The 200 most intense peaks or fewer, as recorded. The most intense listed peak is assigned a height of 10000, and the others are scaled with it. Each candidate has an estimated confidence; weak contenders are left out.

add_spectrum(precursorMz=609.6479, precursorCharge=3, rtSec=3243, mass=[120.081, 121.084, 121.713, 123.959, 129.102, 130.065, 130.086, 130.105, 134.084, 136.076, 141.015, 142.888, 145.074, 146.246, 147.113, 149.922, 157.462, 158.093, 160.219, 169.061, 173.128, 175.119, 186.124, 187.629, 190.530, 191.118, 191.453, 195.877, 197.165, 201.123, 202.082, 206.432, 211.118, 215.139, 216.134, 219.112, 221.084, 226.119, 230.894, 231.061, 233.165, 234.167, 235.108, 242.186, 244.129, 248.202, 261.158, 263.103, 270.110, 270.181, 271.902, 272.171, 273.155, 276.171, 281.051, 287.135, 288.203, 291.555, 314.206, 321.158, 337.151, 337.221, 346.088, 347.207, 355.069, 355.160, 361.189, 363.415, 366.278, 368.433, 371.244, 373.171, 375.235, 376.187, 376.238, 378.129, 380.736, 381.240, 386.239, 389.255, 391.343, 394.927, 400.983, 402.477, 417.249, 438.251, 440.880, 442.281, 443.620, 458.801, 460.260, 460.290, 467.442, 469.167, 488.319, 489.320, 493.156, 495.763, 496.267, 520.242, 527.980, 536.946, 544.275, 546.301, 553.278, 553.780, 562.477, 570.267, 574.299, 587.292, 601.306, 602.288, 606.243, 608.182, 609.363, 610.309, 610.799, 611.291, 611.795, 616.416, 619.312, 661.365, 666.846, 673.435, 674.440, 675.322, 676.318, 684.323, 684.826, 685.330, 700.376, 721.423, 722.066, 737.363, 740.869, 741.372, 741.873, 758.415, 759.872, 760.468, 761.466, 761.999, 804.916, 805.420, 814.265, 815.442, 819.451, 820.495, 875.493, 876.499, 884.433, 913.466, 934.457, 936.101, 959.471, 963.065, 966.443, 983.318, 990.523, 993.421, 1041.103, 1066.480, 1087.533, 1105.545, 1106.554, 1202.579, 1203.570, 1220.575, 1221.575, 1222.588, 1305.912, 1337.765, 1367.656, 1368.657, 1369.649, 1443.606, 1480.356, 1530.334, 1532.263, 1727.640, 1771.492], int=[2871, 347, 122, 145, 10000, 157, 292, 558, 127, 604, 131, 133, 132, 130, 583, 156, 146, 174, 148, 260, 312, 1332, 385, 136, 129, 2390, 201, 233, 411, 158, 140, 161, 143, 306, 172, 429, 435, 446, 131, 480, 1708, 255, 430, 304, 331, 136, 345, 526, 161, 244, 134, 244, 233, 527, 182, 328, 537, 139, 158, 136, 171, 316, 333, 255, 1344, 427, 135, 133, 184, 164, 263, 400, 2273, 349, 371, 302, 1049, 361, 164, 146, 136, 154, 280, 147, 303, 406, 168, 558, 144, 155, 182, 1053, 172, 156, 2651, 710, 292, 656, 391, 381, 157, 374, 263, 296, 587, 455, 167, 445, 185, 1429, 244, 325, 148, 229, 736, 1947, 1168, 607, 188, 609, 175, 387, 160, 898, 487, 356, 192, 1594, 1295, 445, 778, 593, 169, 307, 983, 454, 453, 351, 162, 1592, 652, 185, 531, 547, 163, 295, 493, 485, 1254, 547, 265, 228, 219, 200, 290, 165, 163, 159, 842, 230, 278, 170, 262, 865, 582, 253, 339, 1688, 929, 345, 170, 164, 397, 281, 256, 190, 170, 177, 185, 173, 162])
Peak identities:
175.12: y1
288.20: y2
375.24: y3
488.32: y4
616.42: y5
673.44: y6
337.22: y6 2+
760.47: y7
380.74: y7 2+
875.49: y8
438.25: y8 2+
990.52: y9
495.76: y9 2+
1105.55: y10
553.28: y10 2+
1220.58: y11
1367.66: y12
684.32: y12 2+
740.87: y13 2+
804.92: y14 2+
536.95: y14 3+
219.11: b2
347.21: b3
460.29: b4
158.09: y1-NH3
1087.53: y10-H2O
544.28: y10-H2O 2+
675.32: y12-H2O 2+
442.28: b4-H2O
191.12: a2
173.13: int(IS-CO)
186.12: int(GK)
201.12: int(IS)
231.06: int(DD)
233.17: int(LF-CO)
235.11: int(FD-CO)
242.19: int(KL)
261.16: int(LF)
263.10: int(FD)
273.16: int(SGK)
276.17: int(FK)
314.21: int(ISL)
346.09: int(DDD)
376.19: int(LFD)
378.13: int(FDD)
386.24: int(SGKI)
389.26: int(FKL)
493.16: int(FDDD)
120.08: imm F
121.08: imm F isotope
234.17: int(LF-CO) isotope
376.24: y3 isotope
381.24: y7 2+ isotope
489.32: y4 isotope
496.27: y9 2+ isotope
553.78: y10 2+ isotope
674.44: y6 isotope
684.83: y12 2+ isotope
685.33: y12 2+ 2nd isotope
741.37: y13 2+ isotope
741.87: y13 2+ 2nd isotope
761.47: y7 isotope
805.42: y14 2+ isotope
876.50: y8 isotope
1106.55: y10 isotope
1221.58: y11 isotope
1222.59: y11 2nd isotope
1368.66: y12 isotope
1369.65: y12 2nd isotope
Assignment: AFKLFDDDDSGKISLR, probability 99%
Modified residues: none; Calculated mass: 1825.9210 Da; Precursor error: +0.5 ppm; Matched intensity: 53%; Bond coverage: 14 of 15; Organism: Homo sapiens

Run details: The sample was prepared from Homo sapiens. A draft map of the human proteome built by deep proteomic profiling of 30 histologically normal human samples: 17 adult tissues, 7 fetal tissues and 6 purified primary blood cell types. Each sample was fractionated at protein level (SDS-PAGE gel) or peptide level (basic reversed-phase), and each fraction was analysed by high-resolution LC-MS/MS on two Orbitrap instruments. Peptides were produced with trypsin as the protease. The method of fragmentation was HCD.